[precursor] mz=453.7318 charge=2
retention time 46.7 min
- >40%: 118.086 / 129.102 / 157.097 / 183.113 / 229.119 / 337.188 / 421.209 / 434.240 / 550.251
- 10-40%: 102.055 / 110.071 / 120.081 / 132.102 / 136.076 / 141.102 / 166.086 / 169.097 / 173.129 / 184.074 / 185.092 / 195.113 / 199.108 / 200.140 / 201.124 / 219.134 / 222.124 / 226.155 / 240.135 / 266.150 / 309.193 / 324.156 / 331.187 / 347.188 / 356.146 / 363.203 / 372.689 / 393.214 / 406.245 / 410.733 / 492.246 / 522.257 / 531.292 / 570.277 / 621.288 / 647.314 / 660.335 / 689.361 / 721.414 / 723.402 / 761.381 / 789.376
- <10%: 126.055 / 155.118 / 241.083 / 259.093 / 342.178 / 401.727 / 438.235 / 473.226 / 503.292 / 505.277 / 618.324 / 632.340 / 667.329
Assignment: APAPPPEEV (confident, 99%)
PTMs: none
Elemental formula: C41H63N9O14
Calculated mass: 905.4494 Da
Precursor error: -0.4 ppm
Explained intensity: 50%
Source protein: Formin-like protein 3 (FMNL3, Q8IVF7)
Order taken from the database: A1-P2
Peak labels: 102.055 = imm(E), 118.086 = y1, 141.102 = a2, 169.097 = b2, 222.124 = b3-H2O, 229.119 = y2-H2O, 240.135 = b3, 266.150 = PAP internal, 309.193 = a4, 324.156 = PPE internal, 337.188 = b4, 356.146 = PEE internal, 363.203 = PAPP internal, 406.245 = a5, 421.209 = PPPE internal, 434.240 = b5, 473.226 = y4, 531.292 = b6, 550.251 = PPPEE internal, 570.277 = y5, 632.340 = a7, 660.335 = b7, 667.329 = y6, 761.381 = a8, 789.376 = b8

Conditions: This one is from Homo sapiens. Conditions of this sample: clinical group: metastatic ovarian cancer; extract: HLA class I immunopeptidome. Note that the peptides were measured with no protease digestion. Which instrument and fragmentation? Orbitrap Eclipse and HCD.